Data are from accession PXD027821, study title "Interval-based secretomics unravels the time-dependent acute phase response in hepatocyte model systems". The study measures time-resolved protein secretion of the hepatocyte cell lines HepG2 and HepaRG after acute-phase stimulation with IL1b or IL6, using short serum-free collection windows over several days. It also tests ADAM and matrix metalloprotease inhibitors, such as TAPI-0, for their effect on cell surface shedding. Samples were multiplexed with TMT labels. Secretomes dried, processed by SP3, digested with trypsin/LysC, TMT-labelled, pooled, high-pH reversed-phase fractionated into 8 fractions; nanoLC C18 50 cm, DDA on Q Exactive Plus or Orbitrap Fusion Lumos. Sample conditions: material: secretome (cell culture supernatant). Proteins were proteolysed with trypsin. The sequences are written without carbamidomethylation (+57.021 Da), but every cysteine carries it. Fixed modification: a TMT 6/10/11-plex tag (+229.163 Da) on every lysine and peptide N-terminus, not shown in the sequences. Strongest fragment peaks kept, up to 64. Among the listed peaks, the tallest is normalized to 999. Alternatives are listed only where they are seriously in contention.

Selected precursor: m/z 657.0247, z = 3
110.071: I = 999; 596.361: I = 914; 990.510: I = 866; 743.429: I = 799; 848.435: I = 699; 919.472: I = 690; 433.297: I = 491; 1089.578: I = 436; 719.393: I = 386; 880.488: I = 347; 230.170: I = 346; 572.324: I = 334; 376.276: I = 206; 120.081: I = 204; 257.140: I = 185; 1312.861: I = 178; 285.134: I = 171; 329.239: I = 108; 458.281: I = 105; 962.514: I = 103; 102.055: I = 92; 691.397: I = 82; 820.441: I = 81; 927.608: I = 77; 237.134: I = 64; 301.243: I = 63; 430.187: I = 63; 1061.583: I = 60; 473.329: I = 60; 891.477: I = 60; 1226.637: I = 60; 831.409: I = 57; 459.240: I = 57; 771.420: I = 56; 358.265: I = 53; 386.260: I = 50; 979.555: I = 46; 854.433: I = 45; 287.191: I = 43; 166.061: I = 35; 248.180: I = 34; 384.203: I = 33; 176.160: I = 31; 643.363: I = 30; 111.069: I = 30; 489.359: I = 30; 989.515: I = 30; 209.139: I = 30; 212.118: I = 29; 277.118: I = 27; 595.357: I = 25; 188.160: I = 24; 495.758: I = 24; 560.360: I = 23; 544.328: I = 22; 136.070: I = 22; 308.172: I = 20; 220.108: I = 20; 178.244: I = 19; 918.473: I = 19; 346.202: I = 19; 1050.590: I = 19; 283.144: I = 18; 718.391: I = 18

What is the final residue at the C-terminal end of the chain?
Lysine (K).

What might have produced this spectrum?
VENFEAAVHFYGK (99%)

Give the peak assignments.
mz,ion
110.071,immonium H
596.361,y3
990.510,b7
743.429,y4
848.435,b5
919.472,b6
433.297,y2
1089.578,b8
719.393,b4
880.488,y5
230.170,intact tag
572.324,b3
376.276,y1
120.081,immonium F
257.140,internal HF-CO
285.134,internal HF
329.239,b1
458.281,b2
962.514,a7
102.055,immonium E
691.397,a4
820.441,a5
237.134,internal VH
301.243,a1
1061.583,a8
891.477,a6
1226.637,b9
831.409,b5-NH3
358.265,y1-H2O
979.555,y6
384.203,internal VHF
209.139,internal VH-CO
277.118,internal FE
544.328,a3
308.172,internal AVH
1050.590,y7

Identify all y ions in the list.
y1, y2, y3, y4, y5, y6 and y7.

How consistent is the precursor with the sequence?
The expected m/z is 657.0243, making the error +0.6 ppm.

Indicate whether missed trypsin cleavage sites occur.
No missed cleavages.